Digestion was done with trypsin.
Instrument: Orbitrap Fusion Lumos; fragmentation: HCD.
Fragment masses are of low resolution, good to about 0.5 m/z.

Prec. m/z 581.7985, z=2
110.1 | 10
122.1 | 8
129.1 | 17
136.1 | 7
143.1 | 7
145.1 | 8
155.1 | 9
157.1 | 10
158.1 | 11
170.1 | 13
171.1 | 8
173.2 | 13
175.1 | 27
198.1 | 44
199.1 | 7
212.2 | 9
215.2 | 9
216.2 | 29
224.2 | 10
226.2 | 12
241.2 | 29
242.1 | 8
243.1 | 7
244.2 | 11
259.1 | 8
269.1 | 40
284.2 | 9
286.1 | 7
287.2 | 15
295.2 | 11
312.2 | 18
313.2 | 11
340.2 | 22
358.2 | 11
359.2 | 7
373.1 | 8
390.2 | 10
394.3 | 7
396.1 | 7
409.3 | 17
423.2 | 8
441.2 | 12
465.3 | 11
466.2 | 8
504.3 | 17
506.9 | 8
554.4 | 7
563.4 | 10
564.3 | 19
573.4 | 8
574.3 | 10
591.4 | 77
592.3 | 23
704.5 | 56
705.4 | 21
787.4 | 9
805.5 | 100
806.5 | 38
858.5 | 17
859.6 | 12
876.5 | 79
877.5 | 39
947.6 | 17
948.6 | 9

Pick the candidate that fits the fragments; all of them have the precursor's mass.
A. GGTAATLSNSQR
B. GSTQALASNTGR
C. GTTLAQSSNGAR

Chosen: A (GGTAATLSNSQR). Compare the matched b and y ions: 11 for A, 3 for B and 5 for C.

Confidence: 0.99
Peaks accounted for: 175.1 -> y1 | 390.2 -> y3 | 504.3 -> y4 | 591.4 -> y5 | 704.5 -> y6 | 805.5 -> y7 | 876.5 -> y8 | 947.6 -> y9 | 216.2 -> b3 | 287.2 -> b4 | 358.2 -> b5 | 157.1 -> y1-H2O | 158.1 -> y1-NH3 | 286.1 -> y2-NH3 | 787.4 -> y7-H2O | 394.3 -> y7-H2O^2+ | 858.5 -> y8-H2O | 198.1 -> b3-H2O | 269.1 -> b4-H2O | 340.2 -> b5-H2O | 441.2 -> b6-H2O | 554.4 -> b7-H2O | 259.1 -> a4 | 592.3 -> y5 isotope | 705.4 -> y6 isotope | 806.5 -> y7 isotope | 877.5 -> y8 isotope | 948.6 -> y9 isotope